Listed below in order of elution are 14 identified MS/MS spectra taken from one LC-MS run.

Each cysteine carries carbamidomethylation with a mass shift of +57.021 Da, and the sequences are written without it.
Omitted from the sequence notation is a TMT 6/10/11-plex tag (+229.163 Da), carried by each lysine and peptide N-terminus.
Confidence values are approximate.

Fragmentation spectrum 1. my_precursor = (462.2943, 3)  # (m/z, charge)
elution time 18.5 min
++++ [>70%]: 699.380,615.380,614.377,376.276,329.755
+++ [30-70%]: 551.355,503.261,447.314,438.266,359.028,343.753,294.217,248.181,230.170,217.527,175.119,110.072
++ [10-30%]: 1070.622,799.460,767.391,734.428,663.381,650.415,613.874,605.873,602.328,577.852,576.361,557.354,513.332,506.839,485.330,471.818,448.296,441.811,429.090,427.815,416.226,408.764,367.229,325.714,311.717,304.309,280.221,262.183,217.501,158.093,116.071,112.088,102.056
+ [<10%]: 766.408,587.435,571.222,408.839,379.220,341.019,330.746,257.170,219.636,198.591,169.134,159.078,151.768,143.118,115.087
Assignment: KVPVSPSGR
Confidence in the match: almost certain, 99%
Precursor error: +0.5 ppm
Cleavages seen: 6 of 8
Peak annotations: 112.088 [R-NH3 immonium]; 158.093 [y1-NH3]; 175.119 [y1]; 230.170 [whole tag]; 294.217 [b1 2+]; 343.753 [b2 2+]; 416.226 [y4]; 441.811 [b4 2+]; 485.330 [b5 2+]; 503.261 [y5]; 587.435 [b1]; 602.328 [y6]; 605.873 [b8 2+]; 699.380 [y7]

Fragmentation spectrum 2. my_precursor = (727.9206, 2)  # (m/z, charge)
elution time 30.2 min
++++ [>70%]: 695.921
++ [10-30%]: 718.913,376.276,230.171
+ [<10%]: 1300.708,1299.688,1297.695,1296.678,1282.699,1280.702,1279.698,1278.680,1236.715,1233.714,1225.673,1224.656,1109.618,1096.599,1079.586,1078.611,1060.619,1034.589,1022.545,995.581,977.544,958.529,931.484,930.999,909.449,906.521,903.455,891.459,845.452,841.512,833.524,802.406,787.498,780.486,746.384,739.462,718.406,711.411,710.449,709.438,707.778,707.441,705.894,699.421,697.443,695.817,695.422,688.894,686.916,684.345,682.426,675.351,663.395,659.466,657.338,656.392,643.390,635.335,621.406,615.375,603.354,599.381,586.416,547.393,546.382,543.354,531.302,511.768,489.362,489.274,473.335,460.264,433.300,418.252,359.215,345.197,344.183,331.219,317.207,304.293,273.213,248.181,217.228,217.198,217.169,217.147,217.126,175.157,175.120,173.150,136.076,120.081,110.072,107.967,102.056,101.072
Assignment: TSGM[Oxidation]SSLLGK
Confidence in the match: almost certain, 99%
Precursor error: +3.5 ppm
Cleavages seen: 7 of 9
Peak annotations: 230.171 [whole tag]; 331.219 [b1]; 376.276 [y1]; 418.252 [b2]; 433.300 [y2]; 546.382 [y3]; 659.466 [y4]; 695.921 [parent-CH4SO 2+]; 718.913 [parent-H2O 2+]; 833.524 [y6]; 845.452 [b7-CH4SO]; 891.459 [b7-H2O]; 909.449 [b7]; 1022.545 [b8]; 1060.619 [y9-CH4SO]

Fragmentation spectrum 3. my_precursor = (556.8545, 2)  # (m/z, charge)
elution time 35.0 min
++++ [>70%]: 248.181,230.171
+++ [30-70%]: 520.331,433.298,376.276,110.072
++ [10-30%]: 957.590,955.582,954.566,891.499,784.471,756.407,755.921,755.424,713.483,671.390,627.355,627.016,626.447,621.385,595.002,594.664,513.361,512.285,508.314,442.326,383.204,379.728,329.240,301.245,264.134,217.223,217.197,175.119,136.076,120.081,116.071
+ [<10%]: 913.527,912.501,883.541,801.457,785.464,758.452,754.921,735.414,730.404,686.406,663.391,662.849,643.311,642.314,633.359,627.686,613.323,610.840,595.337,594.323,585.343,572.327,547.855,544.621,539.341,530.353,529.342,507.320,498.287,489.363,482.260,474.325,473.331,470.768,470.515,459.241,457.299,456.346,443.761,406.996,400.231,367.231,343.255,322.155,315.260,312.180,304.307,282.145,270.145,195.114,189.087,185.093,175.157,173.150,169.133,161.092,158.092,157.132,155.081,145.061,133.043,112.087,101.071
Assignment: VLALSPGAR
Confidence in the match: almost certain, 99%
Precursor error: +2.5 ppm
Cleavages seen: 6 of 8
Peak annotations: 112.087 [R-NH3 immonium]; 158.092 [y1-NH3]; 175.119 [y1]; 230.171 [whole tag]; 301.245 [a1]; 329.240 [b1]; 383.204 [y4-NH3]; 400.231 [y4]; 442.326 [b2]; 513.361 [b3]; 547.855 [parent-H2O 2+]; 626.447 [b4]; 671.390 [y7]; 713.483 [b5]; 784.471 [y8]

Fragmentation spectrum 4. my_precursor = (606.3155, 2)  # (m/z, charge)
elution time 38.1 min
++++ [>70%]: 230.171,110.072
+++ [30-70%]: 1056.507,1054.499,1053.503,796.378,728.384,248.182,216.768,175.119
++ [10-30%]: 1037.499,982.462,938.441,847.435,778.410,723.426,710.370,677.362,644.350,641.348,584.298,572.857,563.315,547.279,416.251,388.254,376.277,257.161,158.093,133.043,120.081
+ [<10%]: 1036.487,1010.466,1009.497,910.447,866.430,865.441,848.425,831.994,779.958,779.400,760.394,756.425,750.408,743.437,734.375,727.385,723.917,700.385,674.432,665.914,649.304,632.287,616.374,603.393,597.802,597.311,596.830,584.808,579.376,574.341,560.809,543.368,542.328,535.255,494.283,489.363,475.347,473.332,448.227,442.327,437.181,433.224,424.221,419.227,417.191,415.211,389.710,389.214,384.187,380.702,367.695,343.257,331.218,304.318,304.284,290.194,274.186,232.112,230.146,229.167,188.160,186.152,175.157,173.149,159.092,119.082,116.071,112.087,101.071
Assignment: WFNTCVR
Confidence in the match: almost certain, 99%
Precursor error: +3.7 ppm
Cleavages seen: 6 of 6
Peak annotations: 112.087 [R-NH3 immonium]; 120.081 [F immonium]; 133.043 [C(cam) immonium]; 158.093 [y1-NH3]; 159.092 [W immonium]; 175.119 [y1]; 230.171 [whole tag]; 257.161 [y2-NH3]; 274.186 [y2]; 388.254 [a1]; 416.251 [b1]; 417.191 [y3-NH3]; 563.315 [b2]; 597.311 [parent-H2O 2+]; 597.802 [parent-NH3 2+]; 632.287 [y5-NH3]; 649.304 [y5]; 677.362 [b3]; 760.394 [b4-H2O]; 778.410 [b4]; 796.378 [y6]; 910.447 [a5]; 938.441 [b5]; 1037.499 [b6]

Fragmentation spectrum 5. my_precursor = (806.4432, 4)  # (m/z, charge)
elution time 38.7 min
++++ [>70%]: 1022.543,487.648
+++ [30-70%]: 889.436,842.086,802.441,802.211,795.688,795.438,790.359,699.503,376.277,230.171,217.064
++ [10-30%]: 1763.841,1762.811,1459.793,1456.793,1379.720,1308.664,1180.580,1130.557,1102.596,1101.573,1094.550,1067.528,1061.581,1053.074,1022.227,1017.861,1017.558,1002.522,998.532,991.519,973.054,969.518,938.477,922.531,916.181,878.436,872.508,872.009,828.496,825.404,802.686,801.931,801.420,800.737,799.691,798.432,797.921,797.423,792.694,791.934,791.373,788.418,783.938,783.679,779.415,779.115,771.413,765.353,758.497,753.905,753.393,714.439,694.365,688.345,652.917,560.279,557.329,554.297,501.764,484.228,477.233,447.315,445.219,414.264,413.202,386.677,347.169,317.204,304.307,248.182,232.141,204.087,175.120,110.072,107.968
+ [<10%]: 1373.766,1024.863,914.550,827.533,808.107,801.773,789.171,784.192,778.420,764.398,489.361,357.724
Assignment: SCPSEVLVCTTSPDRPGPPTRPLLK
Confidence in the match: highly likely, 90%
Precursor error: +4.0 ppm
Cleavages seen: 11 of 24
Peak annotations: 230.171 [whole tag]; 317.204 [b1]; 376.277 [y1]; 413.202 [int(PSEV)]; 477.233 [b2]; 487.648 [y11 3+]; 489.361 [y2]; 652.917 [y10 2+]; 699.503 [y4]; 790.359 [b5]; 801.931 [parent-H2O 4+]; 828.496 [y13-NH3 2+]; 842.086 [b21 3+]; 872.009 [y14-NH3 2+]; 872.508 [y14-NH3 2+ 13C]; 889.436 [b6]; 916.181 [y23 3+]; 922.531 [y15-NH3 2+]; 969.518 [y24 3+]; 973.054 [y16-NH3 2+]; 1002.522 [b7]; 1053.074 [y17-NH3 2+]; 1061.581 [y17 2+]; 1101.573 [b8]; 1102.596 [y18-NH3 2+]; 1373.766 [y23 2+]; 1762.811 [b14]

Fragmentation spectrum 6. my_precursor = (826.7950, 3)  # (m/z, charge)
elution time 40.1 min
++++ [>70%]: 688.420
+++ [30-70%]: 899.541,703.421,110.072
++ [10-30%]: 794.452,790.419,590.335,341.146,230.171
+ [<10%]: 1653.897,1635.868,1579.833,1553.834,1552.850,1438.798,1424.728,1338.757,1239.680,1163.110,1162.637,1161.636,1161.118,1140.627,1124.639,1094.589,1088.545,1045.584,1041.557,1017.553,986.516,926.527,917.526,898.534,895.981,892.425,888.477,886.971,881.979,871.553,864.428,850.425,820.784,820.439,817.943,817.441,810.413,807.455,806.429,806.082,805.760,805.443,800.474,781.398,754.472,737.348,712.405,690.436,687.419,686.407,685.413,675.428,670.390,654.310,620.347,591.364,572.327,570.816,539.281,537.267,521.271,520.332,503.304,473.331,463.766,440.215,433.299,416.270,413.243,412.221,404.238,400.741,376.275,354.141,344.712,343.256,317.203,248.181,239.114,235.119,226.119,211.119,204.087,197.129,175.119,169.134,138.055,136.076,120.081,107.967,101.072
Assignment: SVSSIPVPQDVVDTHPASGK
Confidence in the match: almost certain, 99%
Precursor error: +4.0 ppm
Cleavages seen: 18 of 19
Peak annotations: 101.072 [Q immonium]; 110.072 [H immonium]; 169.134 [int(PV-CO)]; 197.129 [int(PV)]; 211.119 [int(TH-CO)]; 226.119 [int(PQ)]; 230.171 [whole tag]; 235.119 [int(HP)]; 239.114 [int(TH)]; 317.203 [b1]; 341.146 [int(PQD)]; 344.712 [y5 2+]; 354.141 [int(DTH)]; 376.275 [y1]; 404.238 [y6-H2O 2+]; 413.243 [y6 2+]; 416.270 [b2]; 433.299 [y2]; 440.215 [int(VPQD)]; 463.766 [y7 2+]; 503.304 [b3]; 520.332 [y3]; 537.267 [int(PVPQD)]; 539.281 [int(PQDVV)]; 570.816 [y9 2+]; 572.327 [b4-H2O]; 590.335 [b4]; 591.364 [y4]; 620.347 [y10 2+]; 654.310 [int(PQDVVD)]; 675.428 [a5]; 685.413 [b5-H2O]; 688.420 [y5]; 703.421 [b5]; 790.419 [y13 2+]; 800.474 [b6]; 820.784 [parent-H2O 3+]; 886.971 [b15-H2O 2+]; 888.477 [y15 2+]; 895.981 [b15 2+]; 899.541 [b7]; 926.527 [y7]; 1041.557 [y8]; 1124.639 [b9]; 1140.627 [y9]; 1239.680 [b10]; 1338.757 [b11]; 1552.850 [b13]; 1579.833 [y13]; 1635.868 [b14-H2O]; 1653.897 [b14]

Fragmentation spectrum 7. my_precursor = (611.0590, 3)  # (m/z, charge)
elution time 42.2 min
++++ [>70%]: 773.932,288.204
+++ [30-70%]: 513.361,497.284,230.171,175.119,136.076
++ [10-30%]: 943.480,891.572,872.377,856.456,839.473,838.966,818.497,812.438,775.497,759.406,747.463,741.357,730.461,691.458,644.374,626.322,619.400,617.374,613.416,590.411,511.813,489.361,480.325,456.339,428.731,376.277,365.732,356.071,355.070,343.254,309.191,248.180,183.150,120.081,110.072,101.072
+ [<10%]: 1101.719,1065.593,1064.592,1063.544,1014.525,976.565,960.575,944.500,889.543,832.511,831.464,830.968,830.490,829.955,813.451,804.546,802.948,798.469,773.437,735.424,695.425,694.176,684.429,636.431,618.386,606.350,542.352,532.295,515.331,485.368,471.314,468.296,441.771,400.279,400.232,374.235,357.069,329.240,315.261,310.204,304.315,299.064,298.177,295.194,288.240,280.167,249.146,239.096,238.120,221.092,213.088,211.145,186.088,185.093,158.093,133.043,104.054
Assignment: LHHLPLSLTTLK
Confidence in the match: almost certain, 99%
Precursor error: +3.0 ppm
Cleavages seen: 9 of 11
Peak annotations: 110.072 [H immonium]; 230.171 [whole tag]; 309.191 [b3 2+]; 315.261 [a1]; 343.254 [b1]; 365.732 [b4 2+]; 376.277 [y1]; 489.361 [y2]; 542.352 [y8-H2O 2+]; 590.411 [y3]; 617.374 [b3]; 691.458 [y4]; 730.461 [b4]; 804.546 [y5]; 891.572 [y6]; 1101.719 [y8]

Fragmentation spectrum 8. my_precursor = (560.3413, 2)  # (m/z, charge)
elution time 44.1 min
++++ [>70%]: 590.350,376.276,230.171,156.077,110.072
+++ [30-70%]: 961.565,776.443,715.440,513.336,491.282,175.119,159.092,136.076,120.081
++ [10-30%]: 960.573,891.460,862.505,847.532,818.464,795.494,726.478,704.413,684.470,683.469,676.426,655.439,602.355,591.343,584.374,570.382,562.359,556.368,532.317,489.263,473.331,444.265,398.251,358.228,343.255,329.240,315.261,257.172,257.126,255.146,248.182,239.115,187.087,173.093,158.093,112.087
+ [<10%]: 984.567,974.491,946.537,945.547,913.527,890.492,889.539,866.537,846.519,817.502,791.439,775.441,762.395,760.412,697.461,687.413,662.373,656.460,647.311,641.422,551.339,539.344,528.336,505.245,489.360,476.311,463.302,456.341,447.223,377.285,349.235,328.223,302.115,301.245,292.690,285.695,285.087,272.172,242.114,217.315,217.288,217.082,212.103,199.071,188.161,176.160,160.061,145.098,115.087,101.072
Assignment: VDFILQR
Confidence in the match: highly likely, 90%
Precursor error: +2.6 ppm
Cleavages seen: 6 of 6
Peak annotations: 101.072 [Q immonium]; 112.087 [R-NH3 immonium]; 120.081 [F immonium]; 158.093 [y1-NH3]; 175.119 [y1]; 230.171 [whole tag]; 301.245 [a1]; 329.240 [b1]; 398.251 [y3-H2O]; 444.265 [b2]; 551.339 [parent-H2O 2+]; 591.343 [b3]; 676.426 [y5]; 704.413 [b4]; 791.439 [y6]; 817.502 [b5]; 945.547 [b6]

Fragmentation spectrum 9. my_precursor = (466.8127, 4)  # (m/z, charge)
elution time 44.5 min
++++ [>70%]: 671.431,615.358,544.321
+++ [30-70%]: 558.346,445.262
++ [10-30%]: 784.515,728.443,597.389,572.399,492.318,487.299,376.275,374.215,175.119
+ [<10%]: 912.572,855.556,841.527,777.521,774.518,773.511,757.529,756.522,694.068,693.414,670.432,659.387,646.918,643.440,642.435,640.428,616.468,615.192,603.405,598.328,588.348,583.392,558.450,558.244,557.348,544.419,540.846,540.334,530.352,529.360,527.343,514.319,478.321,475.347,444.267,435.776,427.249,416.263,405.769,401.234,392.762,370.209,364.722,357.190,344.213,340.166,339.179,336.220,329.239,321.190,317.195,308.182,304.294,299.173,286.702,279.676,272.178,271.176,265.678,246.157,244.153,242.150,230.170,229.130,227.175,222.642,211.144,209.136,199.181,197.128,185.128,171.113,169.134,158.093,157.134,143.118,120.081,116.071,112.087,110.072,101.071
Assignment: KGPELPLVPVK
Confidence in the match: highly likely, 90%
Precursor error: +2.7 ppm
Cleavages seen: 7 of 10
Peak annotations: 230.170 [whole tag]; 286.702 [y3 2+]; 376.275 [y1]; 435.776 [b4 2+]; 475.347 [y2]; 492.318 [b5 2+]; 540.846 [b6 2+]; 572.399 [y3]; 597.389 [b7 2+]; 646.918 [b8 2+]
Further peaks fit a co-eluting peptide: SPILVATAVAAR (3+), giving 175.119 [y1]; 246.157 [y2]; 317.195 [y3]; 416.263 [y4]; 487.299 [y5]; 527.343 [b3]; 588.348 [y6]; 640.428 [b4]; 659.387 [y7]

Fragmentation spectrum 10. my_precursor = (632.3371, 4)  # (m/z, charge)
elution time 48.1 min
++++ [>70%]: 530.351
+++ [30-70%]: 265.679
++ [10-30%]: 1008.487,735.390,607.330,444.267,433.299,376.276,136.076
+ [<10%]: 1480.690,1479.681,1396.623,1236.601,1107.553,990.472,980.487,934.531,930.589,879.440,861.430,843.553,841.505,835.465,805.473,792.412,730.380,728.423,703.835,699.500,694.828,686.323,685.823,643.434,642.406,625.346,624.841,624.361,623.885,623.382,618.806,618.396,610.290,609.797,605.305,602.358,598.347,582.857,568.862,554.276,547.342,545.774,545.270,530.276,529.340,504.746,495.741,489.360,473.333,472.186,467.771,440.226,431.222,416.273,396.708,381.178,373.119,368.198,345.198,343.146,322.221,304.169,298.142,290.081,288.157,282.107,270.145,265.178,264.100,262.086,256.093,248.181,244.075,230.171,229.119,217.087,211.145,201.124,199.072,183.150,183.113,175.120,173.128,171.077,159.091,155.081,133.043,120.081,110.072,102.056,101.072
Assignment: DVYQGSEVECTVSSLLPGK
Confidence in the match: almost certain, 99%
Precursor error: +4.1 ppm
Cleavages seen: 16 of 18
Peak annotations: 101.072 [Q immonium]; 102.056 [E immonium]; 133.043 [C(cam) immonium]; 136.076 [Y immonium]; 155.081 [int(PG)]; 173.128 [int(TV-CO)]; 183.113 [int(TV-H2O)]; 183.150 [int(LP-CO)]; 201.124 [int(TV)]; 211.145 [int(LP)]; 229.119 [int(EV)]; 230.171 [whole tag]; 244.075 [int(CT-H2O)]; 262.086 [int(CT)]; 265.679 [y3 2+]; 270.145 [int(TVS-H2O)]; 288.157 [int(TVS)]; 290.081 [int(EC)]; 322.221 [y4 2+]; 345.198 [b1]; 376.276 [y1]; 416.273 [a2]; 433.299 [y2]; 444.267 [b2]; 530.351 [y3]; 607.330 [b3]; 643.434 [y4]; 735.390 [b4]; 792.412 [b5]; 843.553 [y6]; 861.430 [b6-H2O]; 879.440 [b6]; 930.589 [y7]; 980.487 [a7]; 990.472 [b7-H2O]; 1008.487 [b7]; 1107.553 [b8]; 1236.601 [b9]; 1396.623 [b10]

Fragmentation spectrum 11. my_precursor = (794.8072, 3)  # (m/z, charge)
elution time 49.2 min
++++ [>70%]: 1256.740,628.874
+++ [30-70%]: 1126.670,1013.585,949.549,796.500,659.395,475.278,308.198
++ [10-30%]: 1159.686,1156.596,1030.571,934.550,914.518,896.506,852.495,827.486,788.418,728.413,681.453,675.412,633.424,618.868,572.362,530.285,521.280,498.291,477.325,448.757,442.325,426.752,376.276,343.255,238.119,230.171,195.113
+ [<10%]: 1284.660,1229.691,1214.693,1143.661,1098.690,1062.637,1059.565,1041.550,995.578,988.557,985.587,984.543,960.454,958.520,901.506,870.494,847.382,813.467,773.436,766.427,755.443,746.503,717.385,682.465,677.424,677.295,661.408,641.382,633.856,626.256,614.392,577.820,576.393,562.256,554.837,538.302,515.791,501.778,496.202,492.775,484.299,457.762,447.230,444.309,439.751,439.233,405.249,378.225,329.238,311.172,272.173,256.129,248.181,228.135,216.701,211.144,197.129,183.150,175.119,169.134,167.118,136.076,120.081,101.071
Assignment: ITQSPGTVIPPLPPPSSVLPR
Confidence in the match: almost certain, 99%
Precursor error: +4.7 ppm
Cleavages seen: 14 of 20
Peak annotations: 101.071 [Q immonium]; 167.118 [int(PP-CO)]; 175.119 [y1]; 183.150 [int(IP-CO)]; 195.113 [int(PP)]; 211.144 [int(IP)]; 230.171 [whole tag]; 238.119 [int(PGT-H2O)]; 256.129 [int(PGT)]; 272.173 [y2]; 308.198 [int(IPP)]; 343.255 [b1]; 378.225 [y7 2+]; 405.249 [int(PPLP)]; 426.752 [y8 2+]; 475.278 [y9 2+]; 572.362 [b3]; 628.874 [y12 2+]; 641.382 [b4-H2O]; 659.395 [b4]; 755.443 [y7]; 813.467 [b6]; 852.495 [y8]; 896.506 [b7-H2O]; 914.518 [b7]; 949.549 [y9]; 985.587 [a8]; 995.578 [b8-H2O]; 1013.585 [b8]; 1062.637 [y10]; 1126.670 [b9]; 1159.686 [y11]; 1256.740 [y12]

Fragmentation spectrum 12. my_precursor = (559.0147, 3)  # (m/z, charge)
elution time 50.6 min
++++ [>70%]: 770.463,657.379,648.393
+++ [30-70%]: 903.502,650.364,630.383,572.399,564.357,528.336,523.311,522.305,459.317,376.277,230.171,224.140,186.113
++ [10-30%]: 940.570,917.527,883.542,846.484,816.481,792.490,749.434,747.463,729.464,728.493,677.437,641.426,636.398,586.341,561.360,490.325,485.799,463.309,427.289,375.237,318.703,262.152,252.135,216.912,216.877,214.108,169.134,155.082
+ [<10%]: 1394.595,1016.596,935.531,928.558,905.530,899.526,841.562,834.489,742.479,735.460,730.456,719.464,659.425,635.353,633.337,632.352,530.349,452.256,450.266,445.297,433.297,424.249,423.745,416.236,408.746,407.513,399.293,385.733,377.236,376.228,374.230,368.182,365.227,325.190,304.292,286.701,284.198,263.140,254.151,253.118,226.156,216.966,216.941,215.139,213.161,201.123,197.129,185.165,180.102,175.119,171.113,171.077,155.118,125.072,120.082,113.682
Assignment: ADGLAIIGVLM[Oxidation]K
Confidence in the match: almost certain, 99%
Precursor error: +4.0 ppm
Cleavages seen: 9 of 11
Peak annotations: 230.171 [whole tag]; 284.198 [int(IIG)]; 286.701 [y3-CH4SO 2+]; 318.703 [y3 2+]; 376.277 [y1]; 416.236 [b2]; 459.317 [y2-CH4SO]; 523.311 [y2]; 572.399 [y3-CH4SO]; 586.341 [b4]; 636.398 [y3]; 657.379 [b5]; 728.493 [y5-CH4SO]; 735.460 [y4]; 770.463 [b6]; 792.490 [y5]; 883.542 [b7]; 940.570 [b8]

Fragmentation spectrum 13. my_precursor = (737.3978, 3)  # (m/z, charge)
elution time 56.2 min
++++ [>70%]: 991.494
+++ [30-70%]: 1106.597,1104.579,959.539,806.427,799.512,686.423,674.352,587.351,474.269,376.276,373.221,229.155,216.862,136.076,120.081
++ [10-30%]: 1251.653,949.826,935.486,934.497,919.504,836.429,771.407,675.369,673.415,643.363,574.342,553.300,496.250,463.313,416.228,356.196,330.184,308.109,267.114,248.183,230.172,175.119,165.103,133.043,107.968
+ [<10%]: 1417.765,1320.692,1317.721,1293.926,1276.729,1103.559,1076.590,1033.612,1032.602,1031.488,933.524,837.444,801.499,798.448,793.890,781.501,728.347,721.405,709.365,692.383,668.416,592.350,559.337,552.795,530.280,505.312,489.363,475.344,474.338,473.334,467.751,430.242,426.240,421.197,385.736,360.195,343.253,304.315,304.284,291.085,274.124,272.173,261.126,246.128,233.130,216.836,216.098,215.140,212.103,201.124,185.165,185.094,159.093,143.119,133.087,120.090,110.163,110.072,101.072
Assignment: LSEDPYGIFCLVLTPTR
Confidence in the match: almost certain, 99%
Precursor error: +2.7 ppm
Cleavages seen: 14 of 16
Peak annotations: 120.081 [F immonium]; 133.043 [C(cam) immonium]; 136.076 [Y immonium]; 175.119 [y1]; 215.140 [int(LT)]; 230.172 [whole tag]; 233.130 [int(PY-CO)]; 246.128 [int(CL-CO)]; 261.126 [int(PY)]; 274.124 [int(CL)]; 308.109 [int(FC)]; 343.253 [b1]; 356.196 [y3-NH3]; 373.221 [y3]; 474.269 [y4]; 559.337 [b3]; 587.351 [y5]; 668.416 [y6-H2O]; 674.352 [b4]; 686.423 [y6]; 771.407 [b5]; 781.501 [y7-H2O]; 799.512 [y7]; 959.539 [y8]; 991.494 [b7]; 1076.590 [a8]; 1104.579 [b8]; 1106.597 [y9]; 1251.653 [b9]; 1276.729 [y11]

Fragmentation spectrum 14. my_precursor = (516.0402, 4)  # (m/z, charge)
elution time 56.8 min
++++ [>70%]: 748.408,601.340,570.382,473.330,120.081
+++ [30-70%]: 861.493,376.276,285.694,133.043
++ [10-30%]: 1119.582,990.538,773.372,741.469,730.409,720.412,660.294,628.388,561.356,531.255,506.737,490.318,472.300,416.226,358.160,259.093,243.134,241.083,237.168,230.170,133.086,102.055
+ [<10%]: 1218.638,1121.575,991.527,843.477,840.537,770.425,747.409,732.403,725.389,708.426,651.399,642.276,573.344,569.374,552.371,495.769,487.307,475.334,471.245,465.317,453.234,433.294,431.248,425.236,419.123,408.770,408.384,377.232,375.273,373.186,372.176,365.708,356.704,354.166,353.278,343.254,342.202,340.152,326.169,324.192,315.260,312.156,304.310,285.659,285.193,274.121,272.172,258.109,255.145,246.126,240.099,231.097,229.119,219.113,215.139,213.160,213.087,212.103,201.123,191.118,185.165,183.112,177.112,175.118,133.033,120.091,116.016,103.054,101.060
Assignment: IEEFLEEVLCPPK
Confidence in the match: almost certain, 99%
Precursor error: +2.3 ppm
Cleavages seen: 12 of 12
Peak annotations: 102.055 [E immonium]; 120.081 [F immonium]; 133.043 [C(cam) immonium]; 185.165 [int(VL-CO)]; 201.123 [int(EV-CO)]; 213.160 [int(VL)]; 215.139 [int(LE-CO)]; 229.119 [int(EV)]; 230.170 [whole tag]; 231.097 [int(EE-CO)]; 237.168 [y2 2+]; 241.083 [int(EE-H2O)]; 243.134 [int(LE)]; 246.126 [int(LC-CO)]; 259.093 [int(EE)]; 274.121 [int(LC)]; 285.694 [y3 2+]; 315.260 [a1]; 324.192 [int(EVL-H2O)]; 340.152 [int(EEV-H2O)]; 342.202 [int(EVL)]; 343.254 [b1]; 354.166 [int(LEE-H2O)]; 358.160 [int(EEV)]; 365.708 [y4 2+]; 372.176 [int(LEE)]; 376.276 [y1]; 471.245 [int(LEEV)]; 472.300 [b2]; 473.330 [y2]; 552.371 [y3-H2O]; 570.382 [y3]; 573.344 [a3]; 601.340 [b3]; 720.412 [a4]; 730.409 [y4]; 748.408 [b4]; 843.477 [b5-H2O]; 861.493 [b5]; 990.538 [b6]; 1119.582 [b7]; 1218.638 [b8]

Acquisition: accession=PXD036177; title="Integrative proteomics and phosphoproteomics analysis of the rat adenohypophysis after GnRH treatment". The sample is from Rattus norvegicus. Proteins were cut into peptides with trypsin. Fragmentation was carried out by HCD, with Q Exactive HF as the instrument.